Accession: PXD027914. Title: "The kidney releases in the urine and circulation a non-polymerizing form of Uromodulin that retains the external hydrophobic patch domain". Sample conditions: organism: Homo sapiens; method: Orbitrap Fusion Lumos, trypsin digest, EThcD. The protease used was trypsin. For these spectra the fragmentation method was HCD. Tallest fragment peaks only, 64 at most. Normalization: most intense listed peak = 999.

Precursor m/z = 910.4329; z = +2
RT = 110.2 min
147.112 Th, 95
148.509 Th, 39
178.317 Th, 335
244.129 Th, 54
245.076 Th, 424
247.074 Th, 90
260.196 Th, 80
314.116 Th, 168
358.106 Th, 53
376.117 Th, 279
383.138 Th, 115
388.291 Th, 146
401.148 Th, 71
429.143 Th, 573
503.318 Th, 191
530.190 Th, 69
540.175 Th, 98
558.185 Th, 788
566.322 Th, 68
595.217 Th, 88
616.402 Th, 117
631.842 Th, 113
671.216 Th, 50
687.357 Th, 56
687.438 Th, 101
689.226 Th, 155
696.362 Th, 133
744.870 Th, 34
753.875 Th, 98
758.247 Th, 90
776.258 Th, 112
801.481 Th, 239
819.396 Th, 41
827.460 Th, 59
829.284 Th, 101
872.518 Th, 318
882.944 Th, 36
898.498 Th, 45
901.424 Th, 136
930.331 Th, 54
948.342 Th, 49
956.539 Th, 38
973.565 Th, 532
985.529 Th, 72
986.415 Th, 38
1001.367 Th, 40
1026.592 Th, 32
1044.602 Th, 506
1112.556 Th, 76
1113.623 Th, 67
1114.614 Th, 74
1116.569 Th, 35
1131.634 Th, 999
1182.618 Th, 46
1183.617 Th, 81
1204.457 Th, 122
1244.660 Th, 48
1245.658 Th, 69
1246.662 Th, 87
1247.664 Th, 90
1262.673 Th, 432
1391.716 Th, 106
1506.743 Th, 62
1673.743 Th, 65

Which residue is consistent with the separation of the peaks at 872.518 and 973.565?
Here the gap is 101.047, a match for threonine (T) with its residue mass of 101.048.

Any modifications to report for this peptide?
Yes. Mods: cyclisation to pyroglutamate on the N-terminus.

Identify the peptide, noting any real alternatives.
[Gln->pyro-Glu]-QAMDEMSATANAIDKLK (prob. 99%)

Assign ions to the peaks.
147.11: y1
244.13: int(DK)
245.08: int(DE)
247.07: int(MD)
260.20: y2
314.12: b3
358.11: int(MDE-H2O)
376.12: int(MDE)
388.29: y3
401.15: a4
429.14: b4
503.32: y4
530.19: a5
540.18: b5-H2O
558.19: b5
566.32: y11 2+
616.40: y5
631.84: y12 2+
671.22: b6-H2O
687.36: y13-H2O 2+
687.44: y6
689.23: b6
696.36: y13 2+
744.87: y14-H2O 2+
753.88: y14 2+
758.25: b7-H2O
776.26: b7
801.48: y7
819.40: y15 2+
829.28: b8-H2O
872.52: y8
901.42: prec-H2O 2+
930.33: b9-H2O
948.34: b9
956.54: y9-NH3
973.57: y9
1001.37: b10-H2O
1026.59: y10-H2O
1044.60: y10
1113.62: y11-H2O
1114.61: y11-NH3
1131.63: y11
1204.46: b12
1244.66: y12-H2O
1245.66: y12-NH3
1246.66: y12-NH3 13C
1247.66: y12-NH3 13C2
1262.67: y12
1391.72: y13
1506.74: y14
1673.74: b16

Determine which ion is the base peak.
The peak at m/z 1131.634 is y11: the last 11 residues (SATANAIDKLK), charge 1+.